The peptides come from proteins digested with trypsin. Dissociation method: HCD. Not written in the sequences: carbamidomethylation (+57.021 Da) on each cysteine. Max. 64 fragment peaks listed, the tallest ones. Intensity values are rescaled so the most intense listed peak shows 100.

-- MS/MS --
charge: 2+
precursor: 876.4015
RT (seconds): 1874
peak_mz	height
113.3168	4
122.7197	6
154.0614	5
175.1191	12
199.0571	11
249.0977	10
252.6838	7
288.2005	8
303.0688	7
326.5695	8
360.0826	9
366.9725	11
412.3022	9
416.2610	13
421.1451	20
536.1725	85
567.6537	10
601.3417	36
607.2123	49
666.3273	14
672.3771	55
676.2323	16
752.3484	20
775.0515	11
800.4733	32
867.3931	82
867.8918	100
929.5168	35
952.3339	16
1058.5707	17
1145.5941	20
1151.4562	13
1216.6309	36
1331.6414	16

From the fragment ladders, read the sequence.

The precursor has m/z 876.4015 and charge 2+, which gives a neutral mass of 1750.788 Da.

The y ladder begins at 19.018 (water plus a proton) and is read from the C-terminus:
y1 175.1191: +156.1013 = R
y2 288.2005: +113.0814 = L/I
y3 416.2610: +128.0605 = Q
y5 601.3417: +185.0807 = a gap that fits A + N, or G + Q (order open)
y6 672.3771: +71.0354 = A
y7 800.4733: +128.0962 = K
y8 929.5168: +129.0435 = E
y9 1058.5707: +129.0539 = E
y10 1145.5941: +87.0234 = S
y11 1216.6309: +71.0368 = A
y12 1331.6414: +115.0105 = D
Spacing between the final y ion and MH+: 420.15 = residues not identified by this step

The b series goes from the N-terminus, and its starting value is a proton (1.007):
b2 249.0977: +248.0904 = a gap that fits M(+15.99) + T (order open)
b4 421.1451: +172.0474 = a gap that fits D + G (order open)
b5 536.1725: +115.0274 = D
b6 607.2123: +71.0398 = A
b ion 952.3339: +345.1216 = residues not identified by this step
b ion 1151.4562: +199.1223 = a gap that fits A + K (order open)

These steps get as far as <248.0904><172.0474>DASEEKA<185.0807>QLR, leaving the gaps open. Read L as L or I.

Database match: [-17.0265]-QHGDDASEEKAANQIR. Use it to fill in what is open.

[-17.0265]-QH weighs 248.091, for the gap of 248.0904.
GD weighs 172.048, for the gap of 172.0474.
AN weighs 185.080, for the gap of 185.0807.
Total: 1750.787 Da calculated, 1750.788 Da from the precursor.

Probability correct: 0.99
Assignments: 867.8918 [prec-NH3++], 536.1725 [b_5], 867.3931 [prec-H2O++], 672.3771 [y_6], 607.2123 [b_6], 1216.6309 [y_11], 601.3417 [y_5], 929.5168 [y_8], 800.4733 [y_7], 421.1451 [b_4], 1145.5941 [y_10], 752.3484 [y_14++], 1058.5707 [y_9], 676.2323 [b_7-H2O], 952.3339 [b_9], 1331.6414 [y_12], 666.3273 [y_12++], 416.2610 [y_3], 1151.4562 [b_11], 175.1191 [y_1], 249.0977 [b_2], 288.2005 [y_2]